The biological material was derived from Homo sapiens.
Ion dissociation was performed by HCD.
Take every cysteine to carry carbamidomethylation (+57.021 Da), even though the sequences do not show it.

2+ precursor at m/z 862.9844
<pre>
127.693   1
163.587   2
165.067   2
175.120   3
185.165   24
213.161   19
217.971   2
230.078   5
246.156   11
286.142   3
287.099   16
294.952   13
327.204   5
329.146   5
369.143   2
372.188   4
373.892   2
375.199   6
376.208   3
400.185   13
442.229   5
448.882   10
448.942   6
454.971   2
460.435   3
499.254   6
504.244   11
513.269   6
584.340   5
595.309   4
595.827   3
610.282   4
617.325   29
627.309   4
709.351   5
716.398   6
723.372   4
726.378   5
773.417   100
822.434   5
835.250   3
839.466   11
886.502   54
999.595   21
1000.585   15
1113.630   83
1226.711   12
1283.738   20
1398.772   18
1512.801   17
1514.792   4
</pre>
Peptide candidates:
#1 IVNDGINLLGVLEEAR (confidence 99%)
Formula: C75H129N21O25
Calculated monoisotopic mass: 1723.9468 Da
Mass error: +4.3 ppm
Bond coverage: 14 of 15
Organism: Homo sapiens
Measured neutral mass: 1723.954 Da
Matched peaks: 773.417 y7, 1113.630 y10, 886.502 y8, 617.325 y5, 185.165 a2, 999.595 y9, 1283.738 y12, 213.161 b2, 1398.772 y13, 1512.801 y14, 287.099 int. NDG, 400.185 int. NDGI, 1226.711 y11, 504.244 y4, 246.156 y2, 839.466 b8, 499.254 b5, 375.199 y3, 716.398 y6, 709.351 b7-NH3, 327.204 b3, 329.146 int. VND, 726.378 b7, 230.078 int. ND, 822.434 b8-NH3, 442.229 b4, 595.309 b6-NH3, 175.120 y1, 286.142 int. DGI